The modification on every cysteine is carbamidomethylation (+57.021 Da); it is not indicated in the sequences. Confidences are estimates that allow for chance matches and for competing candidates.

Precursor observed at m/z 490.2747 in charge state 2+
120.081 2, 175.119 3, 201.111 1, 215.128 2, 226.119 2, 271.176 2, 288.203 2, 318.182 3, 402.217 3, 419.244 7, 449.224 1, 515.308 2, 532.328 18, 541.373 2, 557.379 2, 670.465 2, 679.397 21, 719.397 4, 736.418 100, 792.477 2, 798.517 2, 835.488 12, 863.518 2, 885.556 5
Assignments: 175.119 (y1 +R); 288.203 (y2 +L); 419.244 (y3 +M); 532.328 (y4 +L); 679.397 (y5 +F); 736.418 (y6 +G); 835.488 (y7 +V); 271.176 (y2-NH3); 402.217 (y3-NH3); 719.397 (y6-NH3); 226.119 (b3-H2O); 318.182 (int(GFL)); 449.224 (int(GFLM)); 120.081 (immonium F)
Top hit: GSVGFLMLR
P(correct): 0.99
Runners-up: none
PTMs: none
Formula: C44H74N12O11S
Matched intensity: 88%
Backbone bonds with an ion: 7 of 8
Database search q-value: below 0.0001
Protein: aspartate--tRNA ligase (BN1205_046930, V4ZGI5)
Position in protein: 343-351
Organism: Toxoplasma gondii

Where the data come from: The study covers Homo sapiens and Toxoplasma gondii RH. Recorded for this sample: strain: RH AP2XII-1 mAID / AP2XI-2 mAID; material: infected human foreskin fibroblast cells; genotype: AP2XII-1 and AP2XI-2 conditional double knockdown (auxin-inducible degron); treatment: indole-3-acetic acid (AP2 depletion); time: 48 h; medium: DMEM with 10% fetal bovine serum. Peptides were generated by digestion with trypsin. Instrument used: Q Exactive HF.